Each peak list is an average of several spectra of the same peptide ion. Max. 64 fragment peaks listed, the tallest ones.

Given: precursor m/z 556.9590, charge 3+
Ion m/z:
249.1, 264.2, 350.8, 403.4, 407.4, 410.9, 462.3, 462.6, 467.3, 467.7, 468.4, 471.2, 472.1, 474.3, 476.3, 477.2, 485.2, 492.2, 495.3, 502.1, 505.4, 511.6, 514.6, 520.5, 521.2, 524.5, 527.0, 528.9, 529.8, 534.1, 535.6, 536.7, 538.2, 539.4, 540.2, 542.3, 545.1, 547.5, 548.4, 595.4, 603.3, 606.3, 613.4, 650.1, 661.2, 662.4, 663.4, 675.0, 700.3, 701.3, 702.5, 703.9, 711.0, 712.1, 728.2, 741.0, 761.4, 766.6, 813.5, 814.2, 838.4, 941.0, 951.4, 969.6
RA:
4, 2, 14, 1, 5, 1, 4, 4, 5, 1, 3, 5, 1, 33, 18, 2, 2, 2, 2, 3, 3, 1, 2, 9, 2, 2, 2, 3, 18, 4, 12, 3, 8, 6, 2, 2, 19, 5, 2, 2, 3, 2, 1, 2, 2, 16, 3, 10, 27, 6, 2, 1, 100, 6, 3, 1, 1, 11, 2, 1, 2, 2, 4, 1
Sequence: M[Oxidation]TPPGLDKLPEAVER (confidence 0.99)
Formula: C72H121N19O24S
Monoisotopic mass: 1667.8553 Da
Share of listed intensity explained: 56%
Cleavages seen: 8 of 14
What each peak is:
ion	m/z
y_4	474.3
y_5	603.3
y_6	700.3
y_6++	350.8
y_7	813.5
y_7++	407.4
y_8++	471.2
y_9++	528.9
y_12++	662.4
y_13++	711.0
b_2	249.1
b_7	728.2
b_9++	485.2
b_8-H2O	838.4
b_9-H2O++	476.3
y_6 iso1	701.3

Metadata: Organism: Escherichia coli. Spectra were acquired by CID fragmentation. MS2 resolution: low (0.5 m/z tolerance).